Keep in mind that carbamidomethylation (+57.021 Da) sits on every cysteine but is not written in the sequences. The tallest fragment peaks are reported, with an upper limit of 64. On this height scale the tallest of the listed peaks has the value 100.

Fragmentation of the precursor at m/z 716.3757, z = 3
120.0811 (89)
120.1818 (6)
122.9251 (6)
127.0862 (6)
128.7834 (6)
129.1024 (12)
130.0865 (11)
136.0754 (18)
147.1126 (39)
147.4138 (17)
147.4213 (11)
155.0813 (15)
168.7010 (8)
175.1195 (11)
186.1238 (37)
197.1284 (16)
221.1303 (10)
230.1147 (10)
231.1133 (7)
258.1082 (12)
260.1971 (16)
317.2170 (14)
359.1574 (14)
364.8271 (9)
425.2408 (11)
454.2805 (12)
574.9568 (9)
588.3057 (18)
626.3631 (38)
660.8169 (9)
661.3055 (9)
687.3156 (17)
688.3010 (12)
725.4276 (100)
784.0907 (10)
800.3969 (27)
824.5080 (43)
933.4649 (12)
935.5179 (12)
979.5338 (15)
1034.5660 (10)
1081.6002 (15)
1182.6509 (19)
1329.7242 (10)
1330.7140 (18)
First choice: QAFTQEIFTEQVVTAHAVK - confident, 99%
Mods: none; Monoisotopic mass: 2146.1059 Da; Explained intensity: 61%; Cleavages seen: 9 of 18; Neutral mass: 2146.105 Da; Residues whose order the peaks leave open: Q1-I7, E10-Q11, T14-A15, A17-V18
Peak labels: 120.0811 [F immonium], 129.1024 [y1-H2O], 130.0865 [y1-NH3], 147.1126 [y1], 230.1147 [TQ internal], 258.1082 [QE internal], 317.2170 [y3], 359.1574 [TQE internal], 454.2805 [y4], 626.3631 [y6], 687.3156 [b6-H2O], 688.3010 [b6-NH3], 725.4276 [y7], 800.3969 [b7-H2O], 824.5080 [y8], 935.5179 [y9-NH3], 1081.6002 [y10], 1182.6509 [y11], 1329.7242 [y12]

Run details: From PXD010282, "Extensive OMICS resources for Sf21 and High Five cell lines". The study's record names Spodoptera frugiperda and Trichoplusia ni. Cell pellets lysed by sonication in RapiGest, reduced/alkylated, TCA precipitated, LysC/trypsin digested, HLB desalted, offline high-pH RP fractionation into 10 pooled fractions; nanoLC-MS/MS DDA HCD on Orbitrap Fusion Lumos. Sample conditions: strain: High Five; material: cells; extract: tryptic peptides, high pH reversed-phase prefractionated; method: MaxQuant Andromeda peak list, HCD FTMS. Protease for the digest: trypsin. Fragments with a clear isotope pattern were recalculated as singly charged ions.